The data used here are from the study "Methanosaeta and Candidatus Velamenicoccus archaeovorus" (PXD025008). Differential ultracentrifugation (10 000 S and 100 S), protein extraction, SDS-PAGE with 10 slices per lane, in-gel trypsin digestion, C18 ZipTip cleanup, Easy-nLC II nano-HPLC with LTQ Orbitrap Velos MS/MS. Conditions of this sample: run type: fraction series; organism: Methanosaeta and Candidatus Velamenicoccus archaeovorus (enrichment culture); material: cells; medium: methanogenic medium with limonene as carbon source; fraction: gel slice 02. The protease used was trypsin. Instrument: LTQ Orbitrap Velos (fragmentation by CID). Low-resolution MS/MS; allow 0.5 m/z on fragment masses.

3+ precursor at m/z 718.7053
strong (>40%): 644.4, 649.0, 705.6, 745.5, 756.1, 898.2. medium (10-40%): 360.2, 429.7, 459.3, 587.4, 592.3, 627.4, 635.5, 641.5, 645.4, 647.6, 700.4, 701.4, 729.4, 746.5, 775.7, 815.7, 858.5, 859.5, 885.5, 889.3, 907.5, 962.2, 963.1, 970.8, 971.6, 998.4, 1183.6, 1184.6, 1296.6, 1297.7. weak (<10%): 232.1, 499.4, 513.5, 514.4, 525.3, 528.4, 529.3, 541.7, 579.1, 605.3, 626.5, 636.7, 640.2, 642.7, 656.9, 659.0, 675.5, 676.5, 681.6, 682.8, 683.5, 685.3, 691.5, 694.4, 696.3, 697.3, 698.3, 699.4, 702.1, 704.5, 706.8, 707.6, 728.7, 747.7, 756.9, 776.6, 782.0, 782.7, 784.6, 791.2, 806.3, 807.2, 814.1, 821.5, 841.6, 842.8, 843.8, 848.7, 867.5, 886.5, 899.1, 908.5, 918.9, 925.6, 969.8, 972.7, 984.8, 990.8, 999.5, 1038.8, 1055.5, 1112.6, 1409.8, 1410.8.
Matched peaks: 644.4 is y6+; 745.5 is y7+; 705.6 is b14++; 649.0 is b13++; 898.2 is b18++; 756.1 is b15++; 858.5 is y8+; 962.2 is b19++; 1183.6 is b12+; 885.5 is b8+; 1296.6 is b13+; 746.5 is y7+ iso1; 645.4 is y6+ iso1; 998.4 is b9+; 815.7 is y17++; 459.3 is y4+; 592.3 is b12++; 970.8 is y19++; 859.5 is y8+ iso1; 701.4 is a6+; 360.2 is y3+; 429.7 is y8++; 1184.6 is b12+ iso1; 635.5 is y13++; 729.4 is b6+; 889.3 is y18++ or b18-H2O++; 587.4 is y5+; 627.4 is y6-NH3+; 775.7 is b16-H2O++; 971.6 is y9+; 1297.7 is b13+ iso1; 525.3 is b4+; 626.5 is y13-H2O++ or y6-H2O+; 232.1 is y2+; 886.5 is b8+ iso1; 528.4 is b10++; 999.5 is b9+ iso1; 1409.8 is b14+; 1410.8 is b14+ iso1; 1055.5 is b10+; 784.6 is b16++; 972.7 is y9+ iso1; 1112.6 is b11+
Top hit: DVYM(+15.99)GFGVLGGAIITGQVQGR - 99%
Modified residues: oxidation on M4
Molecular formula: C95H152N26O29S
Theoretical neutral mass: 2153.0939 Da
Error: +0.1 ppm
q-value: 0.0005
Order not shown by the fragments: D1-V2, Y3-M4, G5-F6, G7-V8, G20-R21